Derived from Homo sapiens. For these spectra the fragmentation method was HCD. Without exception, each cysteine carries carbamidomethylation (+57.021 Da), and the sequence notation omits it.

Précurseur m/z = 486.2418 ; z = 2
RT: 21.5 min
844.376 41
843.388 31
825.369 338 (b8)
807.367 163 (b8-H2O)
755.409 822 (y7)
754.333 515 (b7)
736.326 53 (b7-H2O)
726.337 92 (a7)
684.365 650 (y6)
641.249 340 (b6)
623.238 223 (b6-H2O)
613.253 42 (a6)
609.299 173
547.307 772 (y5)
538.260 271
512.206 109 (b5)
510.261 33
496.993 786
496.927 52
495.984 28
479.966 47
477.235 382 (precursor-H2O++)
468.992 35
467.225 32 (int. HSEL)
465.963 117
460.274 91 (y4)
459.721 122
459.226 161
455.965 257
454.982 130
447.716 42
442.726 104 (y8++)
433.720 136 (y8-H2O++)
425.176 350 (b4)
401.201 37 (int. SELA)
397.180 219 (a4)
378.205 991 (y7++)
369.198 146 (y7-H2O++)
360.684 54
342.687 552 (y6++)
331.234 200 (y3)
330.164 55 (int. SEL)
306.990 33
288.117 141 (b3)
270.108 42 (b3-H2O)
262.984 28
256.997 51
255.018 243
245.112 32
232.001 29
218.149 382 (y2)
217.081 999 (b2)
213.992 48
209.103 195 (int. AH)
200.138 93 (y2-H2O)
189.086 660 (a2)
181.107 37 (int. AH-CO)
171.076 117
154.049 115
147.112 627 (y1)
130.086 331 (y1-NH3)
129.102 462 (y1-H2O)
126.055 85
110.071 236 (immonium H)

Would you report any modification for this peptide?
No, none.

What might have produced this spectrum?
{"SEAHSELAK": "very high"}

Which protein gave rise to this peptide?
E3 ubiquitin-protein ligase TRIM23 (TRIM23, P36406), residues 488 to 496.

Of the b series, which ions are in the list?
b2, b3, b4, b5, b6, b7 and b8.

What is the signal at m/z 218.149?
What appears at m/z 218.149 is y2, namely the last 2 residues (AK), charge 1+.